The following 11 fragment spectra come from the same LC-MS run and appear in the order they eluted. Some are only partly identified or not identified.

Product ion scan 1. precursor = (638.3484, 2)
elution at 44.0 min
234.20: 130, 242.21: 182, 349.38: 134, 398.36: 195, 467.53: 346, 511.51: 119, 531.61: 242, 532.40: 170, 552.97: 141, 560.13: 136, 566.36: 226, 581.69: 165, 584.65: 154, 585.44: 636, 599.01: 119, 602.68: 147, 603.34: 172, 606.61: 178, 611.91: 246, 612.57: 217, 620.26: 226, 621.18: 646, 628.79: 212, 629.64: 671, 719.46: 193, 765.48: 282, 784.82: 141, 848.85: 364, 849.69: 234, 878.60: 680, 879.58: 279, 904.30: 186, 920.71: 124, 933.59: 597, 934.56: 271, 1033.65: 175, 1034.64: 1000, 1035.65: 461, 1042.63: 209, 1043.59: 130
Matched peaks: y2 at 234.20, y3 at 349.38, y7 at 765.48, y8 at 878.60, y10 at 1034.64, b2 at 242.21, b4 at 398.36, b5 at 511.51, b10 at 1042.63, prec-18(2+) at 629.64, y8 isotope at 879.58, y10 isotope at 1035.65, b10 isotope at 1043.59
Best match: LQGVLDSTLN(+0.98)SK, 0.98
Modified residues: deamidation on N10 | Theoretical neutral mass: 1274.6718 Da | Explained intensity: 40% | From protein: Calcium-dependent secretion activator 1 (Cadps, Q80TJ1) | Protein positions: 1304-1315

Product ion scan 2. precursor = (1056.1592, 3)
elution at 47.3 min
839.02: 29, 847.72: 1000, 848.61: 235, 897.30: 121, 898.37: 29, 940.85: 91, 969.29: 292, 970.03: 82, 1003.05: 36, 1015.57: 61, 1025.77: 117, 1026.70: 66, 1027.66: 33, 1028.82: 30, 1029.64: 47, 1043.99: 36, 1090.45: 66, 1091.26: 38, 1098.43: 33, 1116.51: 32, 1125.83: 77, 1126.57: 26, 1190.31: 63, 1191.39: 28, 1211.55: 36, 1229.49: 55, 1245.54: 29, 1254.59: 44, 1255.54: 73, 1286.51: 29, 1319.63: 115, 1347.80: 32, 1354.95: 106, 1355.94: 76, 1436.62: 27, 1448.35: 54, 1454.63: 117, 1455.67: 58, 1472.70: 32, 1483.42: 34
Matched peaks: y10 at 1029.64, y17(2+) at 847.72, y18(2+) at 897.30, y21(2+) at 1025.77, y23(2+) at 1125.83, y27(2+) at 1354.95, y30(2+) at 1483.42, b11 at 1116.51, b12 at 1229.49, b13 at 1286.51, b15 at 1472.70, b28(2+) at 1347.80, b11-18 at 1098.43, b12-18 at 1211.55, b15-18 at 1454.63, y20(2+) or b10-18 at 969.29, b15-18 isotope at 1455.67
Best match: EAAGEAEEEAELGSVPGGERPAGEGQGEPSLR isolated at M+1, 0.60 or EAAGEAEEEAELGSVPGGERPAGEGQ(+0.98)GEPSLR, 0.15 or EAAGEAEEEAELGSVPGGERPAGEGQGEPSLR(+0.98), 0.10 or other, 0.15

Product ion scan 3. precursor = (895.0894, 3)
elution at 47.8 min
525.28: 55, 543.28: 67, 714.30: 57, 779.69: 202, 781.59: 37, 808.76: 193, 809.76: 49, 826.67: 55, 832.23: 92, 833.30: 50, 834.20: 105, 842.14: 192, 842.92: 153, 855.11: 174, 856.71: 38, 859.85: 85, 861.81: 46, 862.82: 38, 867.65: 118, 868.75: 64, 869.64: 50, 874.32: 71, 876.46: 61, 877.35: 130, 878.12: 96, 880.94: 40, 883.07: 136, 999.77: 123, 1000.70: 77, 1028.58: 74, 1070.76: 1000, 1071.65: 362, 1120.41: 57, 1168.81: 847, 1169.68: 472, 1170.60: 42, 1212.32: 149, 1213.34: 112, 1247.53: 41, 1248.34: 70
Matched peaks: y9 at 999.77, y15(2+) at 877.35, y18(2+) at 1070.76, y20(2+) at 1168.81, y20(3+) at 779.69, y21(2+) at 1212.32, y21(3+) at 808.76, y22(2+) at 1247.53, y22(3+) at 832.23, b6 at 543.28, b15(2+) at 842.14, b6-18 at 525.28, y9 isotope at 1000.70
Best match: STASPVPC(+57.02)EEQC(+57.02)HSLPTVLQGQEK isolated at M+1, 0.90
Modified residues: carbamidomethylation on C8 and carbamidomethylation on C12 | Theoretical neutral mass: 2681.2425 Da | Explained intensity: 54% | From protein: Junction-mediating and -regulatory protein (Jmy, Q9QXM1) | Protein positions: 701-724

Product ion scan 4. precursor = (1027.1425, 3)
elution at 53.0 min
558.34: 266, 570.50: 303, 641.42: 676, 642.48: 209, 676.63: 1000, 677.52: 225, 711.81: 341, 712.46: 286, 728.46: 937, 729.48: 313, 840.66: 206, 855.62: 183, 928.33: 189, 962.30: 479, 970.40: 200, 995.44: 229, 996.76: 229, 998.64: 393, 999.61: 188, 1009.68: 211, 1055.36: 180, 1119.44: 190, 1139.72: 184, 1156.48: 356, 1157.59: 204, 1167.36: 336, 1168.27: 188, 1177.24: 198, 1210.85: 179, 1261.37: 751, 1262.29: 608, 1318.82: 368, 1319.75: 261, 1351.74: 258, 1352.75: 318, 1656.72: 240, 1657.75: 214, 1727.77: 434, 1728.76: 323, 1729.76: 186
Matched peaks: y6 at 641.42, y7 at 728.46, y11 at 1139.72, y11(2+) at 570.50, y13 at 1351.74, y13(2+) at 676.63, y16(2+) at 840.66, y19(2+) at 962.30, y20(2+) at 1055.36, y26(2+) at 1261.37, y27(2+) at 1318.82, b5 at 558.34, b7 at 712.46, b12 at 1156.48, b17 at 1656.72, b18 at 1727.77, b23(2+) at 1119.44, b18-18(2+) at 855.62, b24-18(2+) at 1167.36, b25-18(2+) at 1210.85, b20(2+) or b11 at 970.40, y6 isotope at 642.48, y7 isotope at 729.48, b12 isotope at 1157.59, b17 isotope at 1657.75, b18 isotope at 1728.76
Best match: LETVDPGGGGSWGADQEAPDPNSLSPSPQGR isolated at M+1, 0.90
Modified residues: none | Theoretical neutral mass: 3077.3962 Da | Explained intensity: 71% | From protein: Phosphatidylinositol 4,5-bisphosphate 5-phosphatase A (Inpp5j, P59644) | Protein positions: 963-993

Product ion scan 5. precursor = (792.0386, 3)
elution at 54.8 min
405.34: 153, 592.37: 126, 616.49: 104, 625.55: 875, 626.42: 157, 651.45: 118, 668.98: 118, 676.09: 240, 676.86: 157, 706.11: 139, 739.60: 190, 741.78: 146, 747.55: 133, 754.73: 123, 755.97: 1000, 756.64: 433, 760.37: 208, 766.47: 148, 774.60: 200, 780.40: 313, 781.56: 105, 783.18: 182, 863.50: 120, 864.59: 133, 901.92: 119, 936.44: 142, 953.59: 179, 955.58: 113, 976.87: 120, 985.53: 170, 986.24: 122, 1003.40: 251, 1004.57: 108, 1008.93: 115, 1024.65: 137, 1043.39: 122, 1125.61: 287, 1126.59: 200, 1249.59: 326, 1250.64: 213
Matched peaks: y3 at 405.34, y5 at 651.45, y6 at 766.47, y10 at 1249.59, y10(2+) at 625.55, y11(2+) at 676.09, y12(2+) at 755.97, b9 at 864.59, b10 at 1024.65, b11 at 1125.61, b18(2+) at 985.53, b19(2+) at 1043.39, y10-18(2+) at 616.49, b11 isotope at 1126.59, y10 isotope at 1250.64
Best match: ALGAHLTSIC(+57.02)TPEEQDFVN(+0.98)DR, 0.85 or other, 0.15
Modified residues: carbamidomethylation on C10 and deamidation on N19 | Theoretical neutral mass: 2373.0907 Da | Explained intensity: 51% | From protein: Brevican core protein (Bcan, Q61361) | Protein positions: 694-714

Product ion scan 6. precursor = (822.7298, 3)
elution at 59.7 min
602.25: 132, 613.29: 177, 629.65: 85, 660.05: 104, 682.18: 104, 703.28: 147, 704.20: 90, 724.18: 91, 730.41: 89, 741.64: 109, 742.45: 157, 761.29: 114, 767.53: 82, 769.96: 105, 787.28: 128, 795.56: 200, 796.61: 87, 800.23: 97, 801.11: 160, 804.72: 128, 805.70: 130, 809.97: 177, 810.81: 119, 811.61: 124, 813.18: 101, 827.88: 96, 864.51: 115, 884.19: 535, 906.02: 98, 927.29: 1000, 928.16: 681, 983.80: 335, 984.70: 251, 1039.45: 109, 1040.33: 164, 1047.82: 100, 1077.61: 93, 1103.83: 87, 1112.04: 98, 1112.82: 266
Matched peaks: y8 at 1040.33, y10(2+) at 660.05, y12(2+) at 769.96, y14(2+) at 884.19, y15(2+) at 927.29, y16(2+) at 983.80, y17(2+) at 1047.82, b5 at 613.29, b7 at 813.18, b6-18 at 682.18
Best match: LEEQLSIN(+0.98)GYDYNC(+57.02)HVELIR, 0.85 or other, 0.15
Modified residues: deamidation on N8 and carbamidomethylation on C14 | Theoretical neutral mass: 2465.1533 Da | Explained intensity: 39% | From protein: Spliceosome associated factor 3, U4/U6 recycling protein (Sart3, Q9JLI8) | Protein positions: 102-121

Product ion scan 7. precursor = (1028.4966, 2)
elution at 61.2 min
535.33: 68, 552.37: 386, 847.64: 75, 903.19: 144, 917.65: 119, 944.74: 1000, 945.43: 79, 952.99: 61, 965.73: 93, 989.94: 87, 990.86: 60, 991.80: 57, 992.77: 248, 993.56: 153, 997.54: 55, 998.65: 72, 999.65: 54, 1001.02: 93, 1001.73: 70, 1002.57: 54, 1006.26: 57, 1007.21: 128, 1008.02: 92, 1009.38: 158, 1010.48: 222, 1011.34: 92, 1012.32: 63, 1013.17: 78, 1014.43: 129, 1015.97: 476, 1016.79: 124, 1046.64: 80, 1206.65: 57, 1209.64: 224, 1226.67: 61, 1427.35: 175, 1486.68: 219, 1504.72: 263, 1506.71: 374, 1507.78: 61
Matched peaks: y5 at 552.37, y8 at 917.65, y9 at 1046.64, y10 at 1209.64, y13 at 1506.71, b8 at 847.64, b9 at 1010.48, b13 at 1504.72, y5-17 at 535.33, b13-18 at 1486.68, b9 isotope at 1011.34, y13 isotope at 1507.78
Best match: LGYSEPTVYEFSMPPKPN, 0.90
Modified residues: none | Theoretical neutral mass: 2054.9659 Da | Explained intensity: 35% | From protein: Neural cell adhesion molecule 2 (Ncam2, O35136) | Protein positions: 672-689

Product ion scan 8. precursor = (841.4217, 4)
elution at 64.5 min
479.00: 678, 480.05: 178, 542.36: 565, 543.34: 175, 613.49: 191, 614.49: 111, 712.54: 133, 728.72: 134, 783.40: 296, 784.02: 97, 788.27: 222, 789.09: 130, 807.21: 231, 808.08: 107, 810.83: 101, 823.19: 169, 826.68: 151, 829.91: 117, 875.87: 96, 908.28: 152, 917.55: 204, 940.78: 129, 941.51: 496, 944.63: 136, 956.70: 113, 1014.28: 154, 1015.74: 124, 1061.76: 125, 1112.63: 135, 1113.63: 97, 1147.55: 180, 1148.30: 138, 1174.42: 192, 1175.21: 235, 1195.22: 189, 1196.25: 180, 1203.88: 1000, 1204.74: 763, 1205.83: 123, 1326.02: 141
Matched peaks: y5 at 542.36, y6 at 613.49, y7 at 712.54, y9 at 956.70, y9(2+) at 479.00, y16(2+) at 826.68, y18(2+) at 941.51, y23(2+) at 1174.42, y23(3+) at 783.40, b9 at 944.63, b10 at 1015.74, b11 at 1112.63, b24(2+) at 1203.88, b26(2+) at 1326.02, y5 isotope at 543.34, b11 isotope at 1113.63
Best match: VQALNDVGFAPEPAAVMGHSGEDLPM(+15.99)VAPGNVR isolated at M+1, 0.80 or other, 0.20

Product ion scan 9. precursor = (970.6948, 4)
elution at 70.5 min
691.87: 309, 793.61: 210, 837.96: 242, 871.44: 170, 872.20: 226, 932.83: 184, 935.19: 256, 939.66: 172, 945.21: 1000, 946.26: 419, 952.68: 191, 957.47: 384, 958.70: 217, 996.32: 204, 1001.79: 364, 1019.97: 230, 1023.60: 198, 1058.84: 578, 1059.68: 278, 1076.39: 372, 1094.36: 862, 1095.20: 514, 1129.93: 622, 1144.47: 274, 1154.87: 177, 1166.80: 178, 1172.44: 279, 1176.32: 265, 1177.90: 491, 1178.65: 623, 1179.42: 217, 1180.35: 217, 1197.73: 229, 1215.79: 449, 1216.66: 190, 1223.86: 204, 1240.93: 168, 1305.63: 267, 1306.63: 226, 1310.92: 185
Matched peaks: y15(2+) at 871.44, y16(2+) at 945.21, y17(2+) at 1001.79, y18(2+) at 1058.84, y19(2+) at 1094.36, y20(2+) at 1129.93, b19(2+) at 996.32
Best match: AYITC(+57.02)DSFSSATESTAAN(+0.98)IFPVLEDHTSENKTDEK, 0.50 or AYITC(+57.02)DSFSSATESTAANIFPVLEDHTSENKTDEK isolated at M+1, 0.20 or AYITC(+57.02)DSFSSATESTAANIFPVLEDHTSEN(+0.98)KTDEK, 0.10 or other, 0.20

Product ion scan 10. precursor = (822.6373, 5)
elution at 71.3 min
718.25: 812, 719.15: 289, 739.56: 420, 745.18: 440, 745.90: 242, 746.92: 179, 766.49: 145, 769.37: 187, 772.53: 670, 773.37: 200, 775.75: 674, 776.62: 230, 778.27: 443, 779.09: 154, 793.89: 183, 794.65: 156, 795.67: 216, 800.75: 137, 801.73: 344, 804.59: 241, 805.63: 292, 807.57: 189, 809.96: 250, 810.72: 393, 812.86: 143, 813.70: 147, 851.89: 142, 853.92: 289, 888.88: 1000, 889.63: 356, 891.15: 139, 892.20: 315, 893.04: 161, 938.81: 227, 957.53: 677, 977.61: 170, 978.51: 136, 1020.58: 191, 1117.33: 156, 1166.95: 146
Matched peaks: nothing assigned
Best match: unknown

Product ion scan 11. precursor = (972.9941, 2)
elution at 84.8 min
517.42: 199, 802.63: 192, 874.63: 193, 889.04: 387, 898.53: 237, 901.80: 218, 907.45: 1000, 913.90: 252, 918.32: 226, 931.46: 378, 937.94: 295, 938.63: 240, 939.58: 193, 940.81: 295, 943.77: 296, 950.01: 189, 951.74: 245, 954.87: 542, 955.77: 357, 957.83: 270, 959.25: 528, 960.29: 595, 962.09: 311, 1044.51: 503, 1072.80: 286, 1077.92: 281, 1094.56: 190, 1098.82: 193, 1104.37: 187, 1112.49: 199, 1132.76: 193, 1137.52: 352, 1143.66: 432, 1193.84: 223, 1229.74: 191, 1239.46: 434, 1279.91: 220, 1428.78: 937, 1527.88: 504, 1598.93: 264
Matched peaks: y5 at 517.42, y8 at 802.63, b7 at 874.63, b8 at 931.46, b9 at 1044.51, b10 at 1143.66, b13 at 1428.78, b14 at 1527.88, b15 at 1598.93, b17(2+) at 907.45
Best match: HFDPFTEGIVDGIVANTL, 0.90
Modified residues: none | Theoretical neutral mass: 1943.9629 Da | Explained intensity: 35%

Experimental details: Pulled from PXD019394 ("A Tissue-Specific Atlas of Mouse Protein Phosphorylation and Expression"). The specimen is from Mus musculus. The proteins were cleaved with trypsin. Fragment spectra were generated by CID and measured on LTQ Orbitrap. MS2 resolution: low (0.5 m/z tolerance).